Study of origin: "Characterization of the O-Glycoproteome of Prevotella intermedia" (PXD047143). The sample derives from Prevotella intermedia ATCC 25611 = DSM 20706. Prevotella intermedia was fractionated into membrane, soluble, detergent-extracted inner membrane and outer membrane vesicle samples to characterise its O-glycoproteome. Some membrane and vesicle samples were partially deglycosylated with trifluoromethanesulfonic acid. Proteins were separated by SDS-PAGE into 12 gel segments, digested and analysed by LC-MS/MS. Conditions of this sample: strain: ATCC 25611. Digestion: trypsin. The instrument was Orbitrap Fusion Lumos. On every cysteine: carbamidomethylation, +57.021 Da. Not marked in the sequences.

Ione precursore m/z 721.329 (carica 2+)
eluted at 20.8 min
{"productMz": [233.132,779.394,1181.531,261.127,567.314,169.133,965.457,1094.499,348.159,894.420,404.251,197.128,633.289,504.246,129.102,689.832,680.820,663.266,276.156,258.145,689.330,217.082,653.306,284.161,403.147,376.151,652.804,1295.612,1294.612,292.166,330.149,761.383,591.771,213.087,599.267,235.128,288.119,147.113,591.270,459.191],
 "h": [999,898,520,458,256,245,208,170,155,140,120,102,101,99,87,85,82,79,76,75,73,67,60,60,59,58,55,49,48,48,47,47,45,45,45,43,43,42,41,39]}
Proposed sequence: M[Oxidation]LSEADPDYKEK
ID confidence: firm, 99%
PTMs: oxidation on M1
Formula: C61H96N14O24S
Matched intensity: 92%
Backbone bonds with an ion: 10 of 11
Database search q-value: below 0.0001
Residues whose order the peaks leave open: P7-D8
Peak labels:
147.113 → y1
276.156 → y2
404.251 → y3
567.314 → y4
779.394 → y6
894.420 → y7
965.457 → y8
1094.499 → y9
1181.531 → y10
591.270 → y10²⁺
1294.612 → y11
261.127 → b2
348.159 → b3
663.266 → b6
129.102 → y1-H2O
258.145 → y2-H2O
761.383 → y6-H2O
197.128 → b2-CH4SO
284.161 → b3-CH4SO
330.149 → b3-H2O
459.191 → b4-H2O
599.267 → b6-CH4SO
233.132 → a2
689.330 → prec-CH4SO²⁺
213.087 → int(DP)
217.082 → int(SE)
288.119 → int(SEA)
292.166 → int(YK)
376.151 → int(PDY)
403.147 → int(SEAD)
504.246 → int(PDYK)
633.289 → int(PDYKE)
591.771 → y10²⁺ isotope
689.832 → prec-CH4SO²⁺ isotope
1295.612 → y11 isotope